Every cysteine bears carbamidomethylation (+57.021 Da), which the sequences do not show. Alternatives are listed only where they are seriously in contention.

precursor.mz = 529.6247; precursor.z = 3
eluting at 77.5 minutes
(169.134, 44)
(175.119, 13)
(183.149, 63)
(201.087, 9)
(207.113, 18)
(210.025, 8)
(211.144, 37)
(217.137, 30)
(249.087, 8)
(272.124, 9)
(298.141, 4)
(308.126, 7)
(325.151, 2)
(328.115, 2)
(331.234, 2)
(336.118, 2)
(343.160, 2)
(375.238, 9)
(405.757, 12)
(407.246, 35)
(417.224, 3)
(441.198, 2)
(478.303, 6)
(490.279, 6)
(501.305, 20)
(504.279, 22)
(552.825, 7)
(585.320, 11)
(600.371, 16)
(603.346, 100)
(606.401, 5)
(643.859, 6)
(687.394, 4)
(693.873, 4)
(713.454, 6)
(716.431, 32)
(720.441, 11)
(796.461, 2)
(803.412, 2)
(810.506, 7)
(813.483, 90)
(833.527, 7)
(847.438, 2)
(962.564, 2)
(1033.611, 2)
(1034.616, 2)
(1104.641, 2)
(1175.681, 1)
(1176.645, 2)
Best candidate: NPAEAAAEINKFIAK (confidence 90%)
Modifications: none | Monoisotopic mass: 1585.8464 Da | Bonds covered: 9 of 14 | From protein: Alpha-1-antitrypsin homolog (LOC106608112, A0A1S3SAE4) | Measured neutral mass: 1585.852 Da
Assignments: 331.234 [y3], 478.303 [y4], 606.401 [y5], 720.441 [y6], 833.527 [y7], 962.564 [y8], 1033.611 [y9], 1104.641 [y10], 552.825 [y10^2+], 1175.681 [y11], 643.859 [y12-H2O^2+], 1034.616 [y9 isotope]

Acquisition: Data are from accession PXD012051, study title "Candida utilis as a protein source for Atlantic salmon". The sample was taken from Salmo salar. Enzyme: trypsin. Measured on Q Exactive.